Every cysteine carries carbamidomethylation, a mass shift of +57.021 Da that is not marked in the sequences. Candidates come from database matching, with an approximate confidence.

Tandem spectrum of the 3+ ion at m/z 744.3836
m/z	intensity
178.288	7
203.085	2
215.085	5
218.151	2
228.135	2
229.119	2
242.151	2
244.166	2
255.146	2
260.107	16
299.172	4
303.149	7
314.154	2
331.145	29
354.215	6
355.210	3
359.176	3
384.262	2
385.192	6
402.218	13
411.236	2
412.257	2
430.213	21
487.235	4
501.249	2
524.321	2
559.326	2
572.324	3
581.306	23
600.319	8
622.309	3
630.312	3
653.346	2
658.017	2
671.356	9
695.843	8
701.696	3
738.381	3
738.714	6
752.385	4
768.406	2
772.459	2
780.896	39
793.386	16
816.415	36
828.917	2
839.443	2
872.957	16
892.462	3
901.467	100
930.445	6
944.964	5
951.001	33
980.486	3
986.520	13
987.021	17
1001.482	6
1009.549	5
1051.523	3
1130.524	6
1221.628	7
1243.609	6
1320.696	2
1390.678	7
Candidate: AGMAVGLAGLFIEAHPDPEHAK
Estimated probability: 99%
Elemental formula: C100H155N27O29S; Precursor error: +3.8 ppm; Intensity explained: 87%; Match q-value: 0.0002; Protein: 2-dehydro-3-deoxyphosphooctonate aldolase (kdsA, Q8XDE7); Measured neutral mass: 2230.129 Da
Annotation:
| m/z | ion |
|---|---|
| 901.467 | y17++ |
| 780.896 | y14++ |
| 816.415 | y15++ |
| 951.001 | y18++ |
| 331.145 | b4 |
| 581.306 | y5 |
| 430.213 | b5 |
| 987.021 | y19++ isotope |
| 793.386 | y7 |
| 260.107 | b3 |
| 872.957 | y16++ |
| 402.218 | a5 |
| 986.520 | y19++ |
| 671.356 | b8 |
| 600.319 | b7 |
| 695.843 | y12++ |
| 303.149 | a4 |
| 1390.678 | y12 |
| 930.445 | y8 |
| 1130.524 | y10 |
| 1243.609 | y11 |
| 738.714 | precursor-NH3+++ |
| 1001.482 | y9 |
| 752.385 | y13++ |
| 487.235 | b6 |
| 299.172 | internal GLAG |
| 359.176 | internal GMAV |
| 738.381 | precursor-H2O+++ |
| 355.210 | y3 |
| 701.696 | y20+++ |
| 892.462 | y17-H2O++ |
| 622.309 | y11++ |
| 572.324 | a7 |
| 501.249 | y9++ |
| 658.017 | y19+++ |
| 768.406 | b16++ |
| 653.346 | b8-H2O |
| 242.151 | internal GLA |
| 218.151 | y2 |
| 228.135 | internal AVG |
| 203.085 | internal MA |

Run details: organism=Escherichia coli. Sample details: fraction: peptide SEC fraction 8. For digestion, trypsin was used. The peptide ions were fragmented by HCD; the mass spectrometer was Orbitrap Fusion Lumos.